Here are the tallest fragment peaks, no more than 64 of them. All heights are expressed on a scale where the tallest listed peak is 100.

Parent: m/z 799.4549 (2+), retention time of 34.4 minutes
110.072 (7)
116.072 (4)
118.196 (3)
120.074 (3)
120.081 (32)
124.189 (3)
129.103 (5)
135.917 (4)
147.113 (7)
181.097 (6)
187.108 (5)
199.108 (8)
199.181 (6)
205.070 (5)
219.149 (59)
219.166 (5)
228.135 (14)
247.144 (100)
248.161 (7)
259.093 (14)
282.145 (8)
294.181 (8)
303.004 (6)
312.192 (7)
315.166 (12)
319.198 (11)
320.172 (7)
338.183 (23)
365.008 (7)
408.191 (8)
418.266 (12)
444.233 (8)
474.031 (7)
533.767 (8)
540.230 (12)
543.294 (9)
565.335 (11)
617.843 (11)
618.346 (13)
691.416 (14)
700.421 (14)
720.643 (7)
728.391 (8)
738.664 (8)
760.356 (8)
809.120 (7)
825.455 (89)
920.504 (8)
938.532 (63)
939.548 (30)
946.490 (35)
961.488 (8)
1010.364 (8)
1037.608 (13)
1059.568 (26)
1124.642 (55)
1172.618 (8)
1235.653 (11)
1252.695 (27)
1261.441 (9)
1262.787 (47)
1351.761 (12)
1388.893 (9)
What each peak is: 147.11 y1; 248.16 y2; 319.20 y3; 418.27 y4; 565.34 y5; 728.39 y6; 825.46 y7; 938.53 y8; 1037.61 y9; 1124.64 y10; 1252.70 y11; 1351.76 y12; 247.14 b2; 129.10 y1-18; 617.84 y11-18^2+; 543.29 b5-18; 219.15 a2; 187.11 int. SV; 228.14 int. VQ; 315.17 int. VQS; 408.19 int. PYF; 120.08 F immonium; 618.35 y11-18^2+ isotope
Candidates:
* VFVQSVLPYFVATK, almost certain
Share of listed intensity explained: 58%
Cleavages seen: 12 of 13
Source protein: Very-long-chain 3-oxoacyl-CoA reductase (HSD17B12, Q53GQ0)

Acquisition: In terms of species, the sample is from Homo sapiens. Conditions of this sample: run type: fraction series; strain: MHCC97H; material: cells; health: hepatocellular carcinoma; method: Q Exactive, data-dependent LC-MS/MS; fraction: fraction 22. Peptides were fragmented with HCD.